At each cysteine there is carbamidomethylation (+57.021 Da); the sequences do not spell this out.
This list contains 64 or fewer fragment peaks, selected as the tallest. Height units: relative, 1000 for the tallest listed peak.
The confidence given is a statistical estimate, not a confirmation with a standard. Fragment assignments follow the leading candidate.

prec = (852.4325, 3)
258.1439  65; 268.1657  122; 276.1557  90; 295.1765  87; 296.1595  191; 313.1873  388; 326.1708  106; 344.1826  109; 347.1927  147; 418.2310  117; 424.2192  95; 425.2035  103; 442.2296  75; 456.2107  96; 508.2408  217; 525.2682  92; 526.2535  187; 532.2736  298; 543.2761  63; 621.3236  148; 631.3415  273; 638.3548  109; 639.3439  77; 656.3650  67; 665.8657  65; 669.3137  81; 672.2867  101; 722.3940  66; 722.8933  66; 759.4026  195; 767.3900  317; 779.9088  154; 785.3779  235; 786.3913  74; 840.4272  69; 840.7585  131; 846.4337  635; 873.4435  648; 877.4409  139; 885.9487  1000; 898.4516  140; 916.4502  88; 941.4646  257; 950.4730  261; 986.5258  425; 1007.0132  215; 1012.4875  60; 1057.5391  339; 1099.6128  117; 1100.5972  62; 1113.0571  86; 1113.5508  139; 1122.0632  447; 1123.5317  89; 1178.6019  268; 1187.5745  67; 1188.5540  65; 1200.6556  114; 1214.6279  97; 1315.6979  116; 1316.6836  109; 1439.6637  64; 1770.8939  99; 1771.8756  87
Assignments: {"y2+": 276.1557, "y3+": 347.1927, "y4+": 418.2310, "y5+": 532.2736, "y6+": 631.3415, "y7+": 759.4026, "y8+": 873.4435, "y9+": 986.5258, "y10+": 1099.6128, "y11+": 1200.6556, "y12+": 1315.6979, "y13++": 722.3940, "y14++": 779.9088, "y16+": 1770.8939, "y16++": 885.9487, "y17++": 950.4730, "y18++": 1007.0132, "y19++": 1057.5391, "y20++": 1122.0632, "y21++": 1178.6019, "b3+": 313.1873, "b4+": 442.2296, "b5+": 543.2761, "b6+": 656.3650, "b14++": 785.3779, "y2-H2O+": 258.1439, "y16-NH3++": 877.4409, "y17-H2O++": 941.4646, "y20-H2O++": 1113.0571, "y20-NH3++": 1113.5508, "b3-H2O+": 295.1765, "b3-NH3+": 296.1595, "b4-H2O+": 424.2192, "b4-NH3+": 425.2035, "b5-H2O+": 525.2682, "b5-NH3+": 526.2535, "b6-H2O+": 638.3548, "b6-NH3+": 639.3439, "b7-H2O+": 767.3900, "b12-H2O++": 669.3137, "b13-NH3+": 1439.6637, "parent-H2O+++": 846.4337, "internal-IET-H2O": 326.1708, "internal-IET": 344.1826, "internal-PDDK": 456.2107, "internal-PDDKDT": 672.2867, "y13++ iso1": 722.8933}
Putative peptide: QAIETLEPDDKDTLLNQVNAAEK, 99%
Mods: none; Theoretical neutral mass: 2554.2762 Da; Precursor mass error: -0.2 ppm; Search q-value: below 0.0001; Protein match: Uncharacterized protein (MXAN_3776, Q1D5W5); Position in protein: 169-191; Taxon: Myxococcus xanthus; Order not fixed by the main ion series: Q1-A2, P8-D9, E22-K23

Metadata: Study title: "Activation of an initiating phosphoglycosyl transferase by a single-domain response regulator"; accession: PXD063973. The sample under study is from Myxococcus xanthus DK 1622. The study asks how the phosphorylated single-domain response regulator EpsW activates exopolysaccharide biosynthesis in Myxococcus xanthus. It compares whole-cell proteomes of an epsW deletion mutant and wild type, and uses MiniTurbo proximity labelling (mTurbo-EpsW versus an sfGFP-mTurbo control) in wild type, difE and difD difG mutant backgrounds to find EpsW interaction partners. Sample details: strain: DK1622 background; material: cells. Proteins were subjected to digestion with trypsin. Instrument used: Orbitrap Exploris 480. Fragmentation used: HCD.